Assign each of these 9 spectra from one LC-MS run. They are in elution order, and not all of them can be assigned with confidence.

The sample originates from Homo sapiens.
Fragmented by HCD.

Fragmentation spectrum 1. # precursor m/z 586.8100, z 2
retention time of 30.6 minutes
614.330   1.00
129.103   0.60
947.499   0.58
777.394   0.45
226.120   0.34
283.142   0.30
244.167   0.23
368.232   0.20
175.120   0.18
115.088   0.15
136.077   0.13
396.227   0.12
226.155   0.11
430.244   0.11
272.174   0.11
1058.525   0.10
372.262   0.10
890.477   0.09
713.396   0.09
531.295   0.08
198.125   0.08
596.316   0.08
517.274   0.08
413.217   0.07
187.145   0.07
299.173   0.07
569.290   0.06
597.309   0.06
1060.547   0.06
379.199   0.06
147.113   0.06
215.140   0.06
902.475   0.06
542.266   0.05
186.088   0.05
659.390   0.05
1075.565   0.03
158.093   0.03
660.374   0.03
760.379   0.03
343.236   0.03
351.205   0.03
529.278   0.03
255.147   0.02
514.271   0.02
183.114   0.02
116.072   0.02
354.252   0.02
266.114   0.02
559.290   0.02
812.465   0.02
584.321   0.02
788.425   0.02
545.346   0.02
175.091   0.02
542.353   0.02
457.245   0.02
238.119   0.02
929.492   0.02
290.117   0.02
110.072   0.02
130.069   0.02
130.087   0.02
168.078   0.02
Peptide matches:
1) PQGLYPSPASR (0.99)
Matched peaks: 175.120 y1+ | 430.244 y4+ | 517.274 y5+ | 614.330 y6+ | 777.394 y7+ | 890.477 y8+ | 947.499 y9+ | 1075.565 y10+ | 226.120 b2+ | 283.142 b3+ | 396.227 b4+ | 559.290 b5+ | 158.093 y1-NH3+ | 413.217 y4-NH3+ | 596.316 y6-H2O+ | 597.309 y6-NH3+ | 929.492 y9-H2O+ | 1058.525 y10-NH3+ | 529.278 y10-H2O++ | 266.114 b3-NH3+ | 379.199 b4-NH3+ | 542.266 b5-NH3+ | 198.125 a2+ | 255.147 a3+ | 368.232 a4+ | 531.295 a5+ | 186.088 QG internal | 299.173 QGL internal | 136.077 imm. Y

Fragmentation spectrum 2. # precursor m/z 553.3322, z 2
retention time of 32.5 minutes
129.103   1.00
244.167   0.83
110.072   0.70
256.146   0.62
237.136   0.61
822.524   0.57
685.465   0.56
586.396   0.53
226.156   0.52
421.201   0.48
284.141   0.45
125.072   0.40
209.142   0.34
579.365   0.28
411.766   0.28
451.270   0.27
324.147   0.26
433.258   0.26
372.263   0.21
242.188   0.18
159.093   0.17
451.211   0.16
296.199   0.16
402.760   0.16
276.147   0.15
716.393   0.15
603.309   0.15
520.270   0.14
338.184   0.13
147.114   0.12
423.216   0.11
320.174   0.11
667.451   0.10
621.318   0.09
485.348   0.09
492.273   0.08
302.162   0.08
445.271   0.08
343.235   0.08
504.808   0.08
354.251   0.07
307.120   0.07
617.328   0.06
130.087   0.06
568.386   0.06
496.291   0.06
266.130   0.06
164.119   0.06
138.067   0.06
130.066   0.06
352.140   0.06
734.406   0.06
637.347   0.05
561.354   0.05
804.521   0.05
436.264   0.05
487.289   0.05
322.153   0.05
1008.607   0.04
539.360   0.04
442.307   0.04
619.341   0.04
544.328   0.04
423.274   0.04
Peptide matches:
1) PWHVTIKPK (0.99)
Matched peaks: 147.114 y1+ | 244.167 y2+ | 372.263 y3+ | 485.348 y4+ | 586.396 y5+ | 685.465 y6+ | 343.235 y6++ | 822.524 y7+ | 411.766 y7++ | 1008.607 y8+ | 504.808 y8++ | 284.141 b2+ | 421.201 b3+ | 520.270 b4+ | 621.318 b5+ | 734.406 b6+ | 129.103 y1-H2O+ | 130.087 y1-NH3+ | 226.156 y2-H2O+ | 354.251 y3-H2O+ | 568.386 y5-H2O+ | 667.451 y6-H2O+ | 804.521 y7-H2O+ | 402.760 y7-H2O++ | 496.291 y8-NH3++ | 266.130 b2-H2O+ | 603.309 b5-H2O+ | 716.393 b6-H2O+ | 256.146 a2+ | 492.273 a4+ | 544.328 prec-H2O++ | 209.142 HV-CO internal | 237.136 HV internal | 242.188 IK internal | 320.174 HVT-H2O internal | 324.147 WH internal | 338.184 HVT internal | 423.216 WHV internal | 442.307 VTIK internal | 451.270 HVTI internal | 110.072 imm. H | 159.093 imm. W

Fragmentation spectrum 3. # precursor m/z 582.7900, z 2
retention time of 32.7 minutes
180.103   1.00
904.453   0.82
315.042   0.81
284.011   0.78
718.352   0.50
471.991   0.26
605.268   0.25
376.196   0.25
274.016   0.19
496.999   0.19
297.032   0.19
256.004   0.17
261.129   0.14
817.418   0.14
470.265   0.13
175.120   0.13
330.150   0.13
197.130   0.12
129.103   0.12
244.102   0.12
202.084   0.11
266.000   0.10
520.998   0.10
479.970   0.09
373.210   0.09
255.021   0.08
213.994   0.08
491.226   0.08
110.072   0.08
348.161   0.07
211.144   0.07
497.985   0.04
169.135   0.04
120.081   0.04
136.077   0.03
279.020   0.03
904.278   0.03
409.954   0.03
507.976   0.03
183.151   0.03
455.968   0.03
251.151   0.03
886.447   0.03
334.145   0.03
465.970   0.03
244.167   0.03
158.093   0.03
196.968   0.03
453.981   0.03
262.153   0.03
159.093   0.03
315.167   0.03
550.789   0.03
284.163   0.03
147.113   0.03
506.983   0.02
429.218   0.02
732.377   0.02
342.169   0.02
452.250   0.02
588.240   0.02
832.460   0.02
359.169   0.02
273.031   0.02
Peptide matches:
1) LM[Oxidation]SVLNDNSR (0.99)
Matched peaks: 175.120 y1+ | 262.153 y2+ | 376.196 y3+ | 491.226 y4+ | 605.268 y5+ | 718.352 y6+ | 817.418 y7+ | 904.453 y8+ | 261.129 b2+ | 348.161 b3+ | 158.093 y1-NH3+ | 359.169 y3-NH3+ | 588.240 y5-NH3+ | 886.447 y8-H2O+ | 197.130 b2-CH4SO+ | 284.163 b3-CH4SO+ | 330.150 b3-H2O+ | 429.218 b4-H2O+ | 550.789 prec-CH4SO++ | 334.145 M[Oxidation]SV internal

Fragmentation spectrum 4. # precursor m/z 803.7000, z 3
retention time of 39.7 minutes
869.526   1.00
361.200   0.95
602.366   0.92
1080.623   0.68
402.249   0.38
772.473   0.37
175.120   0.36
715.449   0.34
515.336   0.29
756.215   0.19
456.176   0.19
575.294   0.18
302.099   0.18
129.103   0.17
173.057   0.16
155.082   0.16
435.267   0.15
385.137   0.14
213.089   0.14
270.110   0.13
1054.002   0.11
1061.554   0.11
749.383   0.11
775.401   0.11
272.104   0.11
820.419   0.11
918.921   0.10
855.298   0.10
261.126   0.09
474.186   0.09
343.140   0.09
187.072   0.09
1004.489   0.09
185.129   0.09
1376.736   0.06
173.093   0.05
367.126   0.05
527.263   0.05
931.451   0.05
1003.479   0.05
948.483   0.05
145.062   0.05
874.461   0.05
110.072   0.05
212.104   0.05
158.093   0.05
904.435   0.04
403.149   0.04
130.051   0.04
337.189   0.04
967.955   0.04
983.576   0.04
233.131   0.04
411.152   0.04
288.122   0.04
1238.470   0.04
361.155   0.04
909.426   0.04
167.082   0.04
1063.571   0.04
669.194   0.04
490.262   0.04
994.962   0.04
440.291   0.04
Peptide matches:
1) GETAVC[Carbamidomethyl]DNGAGHC[Carbamidomethyl]PNPGISLGAVR (0.90)
Matched peaks: 175.120 y1+ | 402.249 y4+ | 515.336 y5+ | 602.366 y6+ | 715.449 y7+ | 772.473 y8+ | 869.526 y9+ | 435.267 y9++ | 983.576 y10+ | 1080.623 y11+ | 187.072 b2+ | 288.122 b3+ | 158.093 y1-NH3+ | 270.110 b3-H2O+ | 155.082 PG internal | 173.093 TA internal | 212.104 PN internal | 110.072 imm. H

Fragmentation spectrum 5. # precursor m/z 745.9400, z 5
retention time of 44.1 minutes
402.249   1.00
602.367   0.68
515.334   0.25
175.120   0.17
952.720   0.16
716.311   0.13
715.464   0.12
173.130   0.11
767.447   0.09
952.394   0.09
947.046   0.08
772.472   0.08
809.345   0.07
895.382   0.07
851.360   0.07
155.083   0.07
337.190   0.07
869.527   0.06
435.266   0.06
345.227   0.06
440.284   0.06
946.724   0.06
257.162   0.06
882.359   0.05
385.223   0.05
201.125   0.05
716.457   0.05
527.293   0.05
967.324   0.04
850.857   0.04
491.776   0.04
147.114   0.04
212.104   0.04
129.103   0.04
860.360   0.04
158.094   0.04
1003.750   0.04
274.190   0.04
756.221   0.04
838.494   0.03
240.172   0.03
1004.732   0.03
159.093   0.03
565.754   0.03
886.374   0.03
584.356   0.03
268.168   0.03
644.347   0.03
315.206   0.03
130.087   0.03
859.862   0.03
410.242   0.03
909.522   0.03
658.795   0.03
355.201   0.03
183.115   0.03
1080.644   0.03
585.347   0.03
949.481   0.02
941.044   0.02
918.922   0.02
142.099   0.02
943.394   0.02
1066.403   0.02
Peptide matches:
1) RQC[Carbamidomethyl]RPNGM[Oxidation]WDGETAVC[Carbamidomethyl]DNGAGHC[Carbamidomethyl]PNPGISLGAVR (0.60)
2) something else (0.40)
Matched peaks: 175.120 y1+ | 274.190 y2+ | 345.227 y3+ | 402.249 y4+ | 515.334 y5+ | 602.367 y6+ | 772.472 y8+ | 869.527 y9+ | 435.266 y9++ | 158.094 y1-NH3+ | 257.162 y2-NH3+ | 385.223 y4-NH3+ | 584.356 y6-H2O+ | 155.083 PG internal | 173.130 IS-CO internal | 183.115 IS-H2O internal | 201.125 IS internal | 212.104 PN internal | 268.168 PGI internal | 355.201 PGIS internal | 159.093 imm. W

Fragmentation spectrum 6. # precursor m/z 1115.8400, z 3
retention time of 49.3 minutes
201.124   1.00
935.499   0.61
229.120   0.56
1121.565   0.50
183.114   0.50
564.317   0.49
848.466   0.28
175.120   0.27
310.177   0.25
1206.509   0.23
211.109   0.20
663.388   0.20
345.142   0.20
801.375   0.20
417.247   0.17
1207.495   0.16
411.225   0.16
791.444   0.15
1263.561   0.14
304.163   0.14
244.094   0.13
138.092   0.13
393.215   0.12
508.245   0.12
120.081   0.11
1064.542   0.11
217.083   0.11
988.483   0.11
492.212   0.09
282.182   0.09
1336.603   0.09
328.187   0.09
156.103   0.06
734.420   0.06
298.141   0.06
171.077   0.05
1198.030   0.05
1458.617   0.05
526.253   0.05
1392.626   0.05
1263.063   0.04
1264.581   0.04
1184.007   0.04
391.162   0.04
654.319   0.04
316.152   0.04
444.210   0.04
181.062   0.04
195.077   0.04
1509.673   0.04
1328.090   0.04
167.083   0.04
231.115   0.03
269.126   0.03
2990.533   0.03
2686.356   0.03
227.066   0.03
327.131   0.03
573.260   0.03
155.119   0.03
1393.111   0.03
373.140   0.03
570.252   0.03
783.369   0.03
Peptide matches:
1) VVTDQFLC[Carbamidomethyl]SGTQEDESPC[Carbamidomethyl]K[Carbamyl]GESGGAVFLER (0.80)
2) [Carbamyl]-VVTDQFLC[Carbamidomethyl]SGTQEDESPC[Carbamidomethyl]KGESGGAVFLER (0.10)
Matched peaks (best match): 175.120 y1+ | 304.163 y2+ | 417.247 y3+ | 564.317 y4+ | 663.388 y5+ | 734.420 y6+ | 791.444 y7+ | 848.466 y8+ | 935.499 y9+ | 1064.542 y10+ | 1121.565 y11+ | 1393.111 y25-H2O++ | 282.182 b3-H2O+ | 526.253 b5-NH3+ | 298.141 VTD-H2O internal | 316.152 VTD internal | 327.131 TDQ-H2O internal | 345.142 TDQ internal | 373.140 QED internal | 391.162 DQF internal | 444.210 VTDQ internal | 492.212 TDQF internal | 120.081 imm. F

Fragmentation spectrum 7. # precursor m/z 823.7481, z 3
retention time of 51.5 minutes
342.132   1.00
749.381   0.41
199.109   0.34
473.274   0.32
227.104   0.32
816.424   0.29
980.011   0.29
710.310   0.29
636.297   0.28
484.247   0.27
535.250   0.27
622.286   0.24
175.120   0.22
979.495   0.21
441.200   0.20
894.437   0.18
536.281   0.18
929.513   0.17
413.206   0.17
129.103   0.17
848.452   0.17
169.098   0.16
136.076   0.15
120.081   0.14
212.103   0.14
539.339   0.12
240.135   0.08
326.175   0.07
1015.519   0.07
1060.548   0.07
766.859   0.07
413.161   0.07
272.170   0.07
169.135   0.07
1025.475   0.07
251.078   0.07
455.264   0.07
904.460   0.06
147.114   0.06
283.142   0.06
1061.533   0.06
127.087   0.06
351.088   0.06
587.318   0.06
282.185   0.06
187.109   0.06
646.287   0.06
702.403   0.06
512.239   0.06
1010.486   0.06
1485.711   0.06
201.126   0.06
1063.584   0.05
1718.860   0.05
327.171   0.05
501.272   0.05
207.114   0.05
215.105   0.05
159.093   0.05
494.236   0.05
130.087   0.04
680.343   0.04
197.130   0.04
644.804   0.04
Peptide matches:
1) PEDVAPALGTSFSHMLGATNPTQK (0.90)
Matched peaks: 147.114 y1+ | 473.274 y4+ | 587.318 y5+ | 816.424 y8+ | 929.513 y9+ | 1060.548 y10+ | 979.495 y19++ | 227.104 b2+ | 342.132 b3+ | 441.200 b4+ | 512.239 b5+ | 129.103 y1-H2O+ | 130.087 y1-NH3+ | 455.264 y4-H2O+ | 199.109 a2+ | 413.206 a4+ | 484.247 a5+ | 240.135 APA internal | 282.185 PAL internal | 327.171 PTQ internal | 120.081 imm. F

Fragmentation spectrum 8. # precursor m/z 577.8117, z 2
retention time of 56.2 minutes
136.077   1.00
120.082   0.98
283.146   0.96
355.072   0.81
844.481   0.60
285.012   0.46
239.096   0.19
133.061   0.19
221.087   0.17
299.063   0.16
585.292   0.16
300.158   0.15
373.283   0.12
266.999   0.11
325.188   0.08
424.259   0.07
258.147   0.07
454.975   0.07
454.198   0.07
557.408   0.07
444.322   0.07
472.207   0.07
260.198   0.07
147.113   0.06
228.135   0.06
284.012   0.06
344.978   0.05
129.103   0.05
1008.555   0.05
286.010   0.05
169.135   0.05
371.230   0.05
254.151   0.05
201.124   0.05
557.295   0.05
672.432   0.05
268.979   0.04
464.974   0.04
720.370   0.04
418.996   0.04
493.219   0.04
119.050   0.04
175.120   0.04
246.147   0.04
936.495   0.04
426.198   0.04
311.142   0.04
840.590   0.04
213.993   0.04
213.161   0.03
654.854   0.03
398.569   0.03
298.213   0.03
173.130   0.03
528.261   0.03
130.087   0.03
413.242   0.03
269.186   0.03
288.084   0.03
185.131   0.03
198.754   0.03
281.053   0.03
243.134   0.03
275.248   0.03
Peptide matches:
1) FYGDDIALLK (0.99)
Matched peaks: 147.113 y1+ | 260.198 y2+ | 373.283 y3+ | 444.322 y4+ | 557.408 y5+ | 672.432 y6+ | 844.481 y8+ | 311.142 b2+ | 129.103 y1-H2O+ | 130.087 y1-NH3+ | 283.146 a2+ | 185.131 IA internal | 288.084 GDD internal | 298.213 IAL internal | 300.158 DIA internal | 413.242 DIAL internal | 120.082 imm. F | 136.077 imm. Y

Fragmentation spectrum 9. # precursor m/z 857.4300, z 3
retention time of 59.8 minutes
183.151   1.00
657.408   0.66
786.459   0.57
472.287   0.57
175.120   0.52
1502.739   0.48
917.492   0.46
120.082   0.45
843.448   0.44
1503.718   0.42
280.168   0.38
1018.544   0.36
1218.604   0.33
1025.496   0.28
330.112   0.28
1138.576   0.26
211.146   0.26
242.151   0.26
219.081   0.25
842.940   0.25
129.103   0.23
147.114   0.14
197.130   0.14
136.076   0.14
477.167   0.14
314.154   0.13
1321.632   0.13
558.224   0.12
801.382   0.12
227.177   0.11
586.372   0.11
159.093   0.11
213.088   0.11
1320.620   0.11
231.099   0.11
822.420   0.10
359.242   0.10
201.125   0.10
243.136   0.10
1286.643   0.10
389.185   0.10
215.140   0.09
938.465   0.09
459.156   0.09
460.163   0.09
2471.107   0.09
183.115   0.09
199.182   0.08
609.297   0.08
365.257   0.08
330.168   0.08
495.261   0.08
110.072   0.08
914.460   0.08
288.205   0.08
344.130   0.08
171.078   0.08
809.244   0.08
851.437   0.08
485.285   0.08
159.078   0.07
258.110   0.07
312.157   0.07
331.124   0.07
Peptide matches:
1) KMSTHARPIC[Carbamidomethyl]LPC[Carbamidomethyl]TMEANLALR (0.90)
Matched peaks: 175.120 y1+ | 288.205 y2+ | 359.242 y3+ | 586.372 y5+ | 657.408 y6+ | 786.459 y7+ | 917.492 y8+ | 1018.544 y9+ | 822.420 y14-H2O++ | 851.437 prec-H2O+++ | 110.072 imm. H